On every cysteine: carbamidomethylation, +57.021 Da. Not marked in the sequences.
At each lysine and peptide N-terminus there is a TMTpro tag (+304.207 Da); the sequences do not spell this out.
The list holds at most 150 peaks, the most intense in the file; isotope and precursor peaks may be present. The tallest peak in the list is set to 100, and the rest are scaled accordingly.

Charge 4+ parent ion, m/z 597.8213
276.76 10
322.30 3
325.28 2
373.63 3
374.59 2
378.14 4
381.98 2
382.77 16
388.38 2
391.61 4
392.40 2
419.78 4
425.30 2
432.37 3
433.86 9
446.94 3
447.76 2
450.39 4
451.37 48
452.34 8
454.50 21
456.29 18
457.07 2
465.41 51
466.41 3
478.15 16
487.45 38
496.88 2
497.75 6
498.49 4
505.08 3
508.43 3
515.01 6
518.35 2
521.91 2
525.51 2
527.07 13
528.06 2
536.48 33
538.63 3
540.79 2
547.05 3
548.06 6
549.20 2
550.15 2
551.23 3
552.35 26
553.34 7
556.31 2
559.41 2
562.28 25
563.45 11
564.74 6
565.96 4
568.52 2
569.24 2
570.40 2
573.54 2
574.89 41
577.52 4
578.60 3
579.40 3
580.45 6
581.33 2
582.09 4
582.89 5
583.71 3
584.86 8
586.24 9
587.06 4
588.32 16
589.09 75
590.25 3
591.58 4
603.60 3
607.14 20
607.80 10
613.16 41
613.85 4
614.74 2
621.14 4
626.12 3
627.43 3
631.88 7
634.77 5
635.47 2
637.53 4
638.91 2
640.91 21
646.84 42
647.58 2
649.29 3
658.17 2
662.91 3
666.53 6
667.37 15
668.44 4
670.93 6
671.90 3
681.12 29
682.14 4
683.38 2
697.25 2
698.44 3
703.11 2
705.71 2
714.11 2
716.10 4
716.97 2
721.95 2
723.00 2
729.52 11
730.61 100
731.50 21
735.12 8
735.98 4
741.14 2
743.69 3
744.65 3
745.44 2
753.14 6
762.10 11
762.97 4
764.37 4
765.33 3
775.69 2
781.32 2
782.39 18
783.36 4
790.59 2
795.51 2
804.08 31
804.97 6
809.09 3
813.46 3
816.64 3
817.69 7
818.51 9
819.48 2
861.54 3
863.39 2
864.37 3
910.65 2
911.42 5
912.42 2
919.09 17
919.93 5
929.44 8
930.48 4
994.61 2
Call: FYNHPLHFVFN[+0.9840]DTK
Match probability: 0.99
Formula: C102[13C]14H164N22[15N]4O28
Calculated monoisotopic mass: 2387.2559 Da
Mass error: +0.1 ppm
Explained intensity: 47%
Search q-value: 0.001
Measured neutral mass: 2387.256 Da
Annotation: 730.61 is b9++; 465.41 is y5++; 451.37 is y1+; 574.89 is b11+++; 613.16 is b12+++; 487.45 is b9+++; 536.48 is b10+++; 804.08 is b10++; 681.12 is b8++; 552.35 is y2+; 454.50 is b8+++; 782.39 is y4+; 919.09 is b12++; 588.32 is y7++; 667.37 is y3+; 762.10 is y10++; 729.52 is b3+; 607.80 is b7++; 276.76 is y2++; 433.86 is b4++; 929.44 is y5+; 553.34 is y2+ 13C; 930.48 is y5+ 13C; 668.44 is y3+ 13C; 783.36 is y4+ 13C

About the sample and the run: This sample is of Homo sapiens origin. Protease for the digest: trypsin. Tandem mass spectra were obtained on Orbitrap Fusion by means of CID fragmentation. Fragment m/z values are accurate only to about 0.5.